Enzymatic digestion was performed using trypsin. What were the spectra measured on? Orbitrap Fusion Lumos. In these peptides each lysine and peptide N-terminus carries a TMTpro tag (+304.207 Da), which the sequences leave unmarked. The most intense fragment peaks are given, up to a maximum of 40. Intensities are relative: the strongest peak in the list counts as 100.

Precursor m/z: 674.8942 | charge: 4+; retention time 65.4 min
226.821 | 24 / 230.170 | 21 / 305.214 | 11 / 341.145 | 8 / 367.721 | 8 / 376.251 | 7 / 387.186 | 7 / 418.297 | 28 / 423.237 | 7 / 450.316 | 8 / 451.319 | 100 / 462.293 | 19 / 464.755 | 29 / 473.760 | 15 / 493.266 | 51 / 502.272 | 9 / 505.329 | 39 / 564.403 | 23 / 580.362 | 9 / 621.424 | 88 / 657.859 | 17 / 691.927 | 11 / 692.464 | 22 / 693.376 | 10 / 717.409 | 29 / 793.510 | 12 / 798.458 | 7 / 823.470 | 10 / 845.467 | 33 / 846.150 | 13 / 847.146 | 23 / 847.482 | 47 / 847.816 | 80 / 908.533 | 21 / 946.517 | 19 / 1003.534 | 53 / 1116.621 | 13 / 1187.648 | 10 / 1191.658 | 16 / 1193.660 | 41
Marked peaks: 451.319 y1 +K; 580.362 y2 +E; 691.927 y7++; 376.251 b1 +A; 462.293 b3++ +KD; 657.859 b6++ +FED; 693.376 b7++ +A; 305.214 cleaved tag
Suggested sequence: AKDFEDAVEKAEK [99%]
Molecular formula: C96[13C]28H202N20[15N]8O36; Calculated mass: 2695.5539 Da; Mass error: -2.3 ppm; Explained intensity: 19%; Backbone bonds with an ion: 6 of 12; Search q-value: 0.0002; Neutral mass: 2695.548 Da; Residues whose order the peaks leave open: K2-D3, F4-D6, V8-A11
Probably co-isolated: ISPDQTGIDTAGIK [z=3] - 505.329 b2; 564.403 y2; 621.424 y3; 692.464 y4; 717.409 b4; 793.510 y5; 845.467 b5; 908.533 y6; 946.517 b6; 1003.534 b7; 1116.621 b8